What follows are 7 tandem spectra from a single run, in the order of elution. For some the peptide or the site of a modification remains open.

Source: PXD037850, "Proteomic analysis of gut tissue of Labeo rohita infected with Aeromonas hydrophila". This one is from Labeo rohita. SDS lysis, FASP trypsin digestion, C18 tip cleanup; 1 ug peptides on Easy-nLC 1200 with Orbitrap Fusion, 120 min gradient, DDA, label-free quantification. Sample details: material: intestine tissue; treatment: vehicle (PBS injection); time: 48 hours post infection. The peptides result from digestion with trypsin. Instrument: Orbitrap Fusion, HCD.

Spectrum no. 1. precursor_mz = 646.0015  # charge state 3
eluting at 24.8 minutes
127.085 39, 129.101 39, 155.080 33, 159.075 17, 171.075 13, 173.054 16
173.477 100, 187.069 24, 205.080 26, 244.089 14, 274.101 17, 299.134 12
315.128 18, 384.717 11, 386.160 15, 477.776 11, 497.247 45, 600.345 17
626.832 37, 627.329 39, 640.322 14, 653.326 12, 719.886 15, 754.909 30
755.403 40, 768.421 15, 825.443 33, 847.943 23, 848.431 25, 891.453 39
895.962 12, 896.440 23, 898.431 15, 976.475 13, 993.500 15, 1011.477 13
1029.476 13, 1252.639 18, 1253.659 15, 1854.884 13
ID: GPSGEAGKP(ox)GEKGPAGPTGLR
Conf.: 0.40
Competing matches: anything else [0.60]
Assignments:
  600.35 y6
  768.42 y8
  384.72 y8^2+
  825.44 y9
  1252.64 y13
  626.83 y13^2+
  754.91 y16^2+
  847.94 y18^2+
  891.45 y19^2+
  155.08 b2
  299.13 b4
  127.09 a2
  640.32 precursor-NH3^3+
  274.10 int SGE
  315.13 int GEAG
  627.33 y13^2+ isotope

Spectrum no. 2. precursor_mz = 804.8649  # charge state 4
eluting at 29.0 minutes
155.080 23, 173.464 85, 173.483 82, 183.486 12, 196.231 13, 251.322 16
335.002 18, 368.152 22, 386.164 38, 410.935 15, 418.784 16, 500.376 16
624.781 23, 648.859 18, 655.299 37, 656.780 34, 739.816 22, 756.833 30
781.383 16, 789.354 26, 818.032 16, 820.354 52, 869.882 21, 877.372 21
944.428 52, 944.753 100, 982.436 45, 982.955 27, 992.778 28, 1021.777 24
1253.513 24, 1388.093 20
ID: GPSGSP(ox)GPDGNKGEPGAVGAAGAP(ox)GHQGAAGM(ox)P(ox)GER
Conf.: 0.30
Competing matches: anything else [0.70]
Assignments:
  820.35 y8
  877.37 y9
  656.78 y13^2+
  869.88 y19^2+
  982.44 y22^2+
  655.30 y22^3+
  944.43 y31^3+
  155.08 b2
  386.16 b5
  1253.51 b14
  739.82 b17^2+
  789.35 b18^2+
  624.78 y13-CH4SO^2+
  368.15 b5-H2O

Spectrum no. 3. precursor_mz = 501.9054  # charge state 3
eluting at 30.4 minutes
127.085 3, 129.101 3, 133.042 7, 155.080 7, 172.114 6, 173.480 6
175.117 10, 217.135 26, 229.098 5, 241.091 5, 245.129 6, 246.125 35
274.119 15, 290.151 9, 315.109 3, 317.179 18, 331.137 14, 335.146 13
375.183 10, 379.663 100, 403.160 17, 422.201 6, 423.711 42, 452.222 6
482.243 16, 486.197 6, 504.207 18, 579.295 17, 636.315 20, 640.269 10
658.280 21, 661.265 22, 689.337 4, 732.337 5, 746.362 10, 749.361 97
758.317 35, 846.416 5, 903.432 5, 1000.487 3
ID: C(cam)LETPGPP(ox)GPP(ox)GHR
Conf.: 0.75
Competing matches: anything else [0.25]
Assignments:
  175.12 y1
  482.24 y4
  579.30 y5
  290.15 y5^2+
  636.32 y6
  749.36 y7
  375.18 y7^2+
  846.42 y8
  423.71 y8^2+
  903.43 y9
  452.22 y9^2+
  1000.49 y10
  274.12 b2
  403.16 b3
  504.21 b4
  658.28 b6
  732.34 y7-NH3
  486.20 b4-H2O
  640.27 b6-H2O
  133.04 a1
  246.13 a2
  127.09 int PG-CO
  155.08 int PG
  422.20 int PGPP(ox)G

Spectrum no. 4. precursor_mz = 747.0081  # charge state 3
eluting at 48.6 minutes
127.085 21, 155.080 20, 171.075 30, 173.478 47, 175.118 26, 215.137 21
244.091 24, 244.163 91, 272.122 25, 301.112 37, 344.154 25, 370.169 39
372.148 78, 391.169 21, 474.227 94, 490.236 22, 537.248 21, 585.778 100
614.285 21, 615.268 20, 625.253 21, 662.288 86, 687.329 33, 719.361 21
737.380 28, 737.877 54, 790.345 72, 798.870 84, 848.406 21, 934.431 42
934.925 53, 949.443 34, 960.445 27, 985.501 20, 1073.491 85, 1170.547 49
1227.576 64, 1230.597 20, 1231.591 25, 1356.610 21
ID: GDAGAP(ox)GTP(ox)GAQGPP(ox)GLQGMP(ox)GER
Conf.: 0.70
Competing matches: anything else [0.30]
Assignments:
  175.12 y1
  474.23 y4
  662.29 y6
  790.35 y7
  960.45 y9
  1073.49 y10
  537.25 y10^2+
  1170.55 y11
  585.78 y11^2+
  1227.58 y12
  614.29 y12^2+
  798.87 y16^2+
  934.43 y19^2+
  244.09 b3
  301.11 b4
  372.15 b5
  344.15 y3-NH3
  625.25 b8-H2O
  127.09 int GP-CO
  155.08 int GP
  171.08 int P(ox)G
  272.12 int P(ox)GT
  370.17 int P(ox)GAQ
  934.93 y19^2+ isotope

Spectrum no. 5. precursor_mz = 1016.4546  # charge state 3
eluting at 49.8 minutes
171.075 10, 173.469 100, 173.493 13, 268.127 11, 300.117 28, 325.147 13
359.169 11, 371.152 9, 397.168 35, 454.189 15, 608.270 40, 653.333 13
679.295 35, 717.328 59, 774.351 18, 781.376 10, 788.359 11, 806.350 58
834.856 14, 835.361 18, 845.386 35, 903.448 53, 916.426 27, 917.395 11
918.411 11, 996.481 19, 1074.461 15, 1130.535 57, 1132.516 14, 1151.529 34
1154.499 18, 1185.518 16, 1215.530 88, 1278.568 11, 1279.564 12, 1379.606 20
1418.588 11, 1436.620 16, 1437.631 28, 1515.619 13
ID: GP(ox)PGPP(ox)GSP(ox)GPQGFTGPP(ox)GEP(ox)GEAGAP(ox)GAM(ox)GPR
Conf.: 0.25
Competing matches: GPP(ox)GPP(ox)GSP(ox)GPQGFTGPP(ox)GEP(ox)GEAGAPGAM(ox)GP(ox)R [0.05]; GP(ox)PGPP(ox)GSP(ox)GPQGFTGPP(ox)GEP(ox)GEAGAP(ox)GAMGP(ox)R [0.05]; anything else [0.65]
The fragments leave the site open.
Assignments (top candidate):
  717.33 y7
  359.17 y7^2+
  788.36 y8
  845.39 y9
  916.43 y10
  1215.53 y13
  608.27 y13^2+
  806.35 y17^2+
  834.86 y18^2+
  171.08 b2
  268.13 b3
  325.15 b4
  679.30 b8
  1074.46 b12
  1278.57 b14
  1379.61 b15
  1436.62 b16
  653.33 y7-CH4SO
  1151.53 y13-CH4SO
  774.35 y17-CH4SO^2+
  300.12 int P(ox)GE
  371.15 int P(ox)GSP(ox)
  397.17 int PP(ox)GE
  835.36 y18^2+ isotope
  1279.56 b14 isotope

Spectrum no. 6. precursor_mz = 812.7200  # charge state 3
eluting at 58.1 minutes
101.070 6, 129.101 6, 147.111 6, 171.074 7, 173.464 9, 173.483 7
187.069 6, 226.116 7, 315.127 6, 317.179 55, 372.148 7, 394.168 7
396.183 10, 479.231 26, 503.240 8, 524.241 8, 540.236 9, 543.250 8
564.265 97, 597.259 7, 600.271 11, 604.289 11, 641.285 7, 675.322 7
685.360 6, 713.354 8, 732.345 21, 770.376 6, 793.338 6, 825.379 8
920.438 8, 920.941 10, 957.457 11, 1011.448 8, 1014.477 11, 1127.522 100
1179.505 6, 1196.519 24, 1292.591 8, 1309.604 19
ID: GEQGPAGPP(ox)GFQGLP(ox)GPQGATGEP(ox)GK
Conf.: 0.65
Competing matches: anything else [0.35]
Assignments:
  147.11 y1
  317.18 y3
  503.24 y5
  604.29 y6
  675.32 y7
  732.35 y8
  957.46 y10
  479.23 y10^2+
  1014.48 y11
  1127.52 y12
  564.27 y12^2+
  920.44 y19^2+
  187.07 b2
  315.13 b3
  372.15 b4
  540.24 b6
  597.26 b7
  1011.45 b11
  1196.52 b13
  1309.60 b14
  129.10 y1-H2O
  1179.51 b13-NH3
  171.07 int P(ox)G
  226.12 int PQ
  396.18 int P(ox)GPQ
  524.24 int P(ox)GPQGA
  543.25 int PP(ox)GFQ
  600.27 int PP(ox)GFQG
  101.07 immonium Q
  920.94 y19^2+ isotope

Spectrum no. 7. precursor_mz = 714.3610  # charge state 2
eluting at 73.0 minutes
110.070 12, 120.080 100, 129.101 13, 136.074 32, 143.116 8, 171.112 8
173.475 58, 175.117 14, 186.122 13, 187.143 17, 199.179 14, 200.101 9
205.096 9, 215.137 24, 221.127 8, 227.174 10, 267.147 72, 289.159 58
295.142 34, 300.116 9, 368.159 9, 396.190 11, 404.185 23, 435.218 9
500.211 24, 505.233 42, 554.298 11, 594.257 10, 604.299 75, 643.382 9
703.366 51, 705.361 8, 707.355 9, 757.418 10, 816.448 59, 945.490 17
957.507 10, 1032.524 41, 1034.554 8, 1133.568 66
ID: FFTSELVVTN(deam)GGR
Conf.: 0.99
Competing matches: none
Assignments:
  175.12 y1
  289.16 y3
  404.19 y4
  505.23 y5
  604.30 y6
  703.37 y7
  816.45 y8
  945.49 y9
  1032.52 y10
  1133.57 y11
  295.14 b2
  396.19 b3
  267.15 a2
  120.08 immonium F